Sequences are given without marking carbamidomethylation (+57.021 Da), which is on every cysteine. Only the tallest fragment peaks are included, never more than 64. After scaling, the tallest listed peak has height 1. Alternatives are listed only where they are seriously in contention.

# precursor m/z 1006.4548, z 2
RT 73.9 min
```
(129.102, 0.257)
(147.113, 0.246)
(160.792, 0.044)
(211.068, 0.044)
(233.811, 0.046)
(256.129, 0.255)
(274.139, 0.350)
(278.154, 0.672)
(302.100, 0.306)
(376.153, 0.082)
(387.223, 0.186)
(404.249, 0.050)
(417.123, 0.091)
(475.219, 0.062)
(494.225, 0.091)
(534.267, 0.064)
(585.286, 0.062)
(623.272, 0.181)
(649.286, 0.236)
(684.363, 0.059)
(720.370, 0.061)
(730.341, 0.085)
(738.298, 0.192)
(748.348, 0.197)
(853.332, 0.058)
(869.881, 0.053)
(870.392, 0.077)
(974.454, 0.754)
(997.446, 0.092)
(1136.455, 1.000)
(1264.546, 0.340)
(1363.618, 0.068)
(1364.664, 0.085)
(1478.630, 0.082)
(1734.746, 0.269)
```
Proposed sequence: SSVLM[Oxidation]DVKPWDDETDMK, 99%
Mass error: +1.8 ppm | Share of listed intensity explained: 87%
Peaks accounted for: y9 (1136.455), precursor-CH4SO++ (974.454), y2 (278.154), b3 (274.139), y10 (1264.546), b15 (1734.746), y1-H2O (129.102), b3-H2O (256.129), y1 (147.113), b6 (649.286), b7 (748.348), y6 (738.298), b4 (387.223), y5 (623.272), precursor-H2O++ (997.446), y4 (494.225), b7-H2O (730.341), y3-NH3 (376.153), y12 (1478.630), y11 (1363.618), b5 (534.267), VLM[Oxidation]D internal (475.219), b6-CH4SO (585.286), y7 (853.332), y14++ (869.881)

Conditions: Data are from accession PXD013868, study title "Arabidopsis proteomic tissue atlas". Sample: Arabidopsis thaliana. Sample details: strain: Columbia-0; genotype: wild type. Proteins were cut into peptides with trypsin. Acquired on Q Exactive HF with HCD.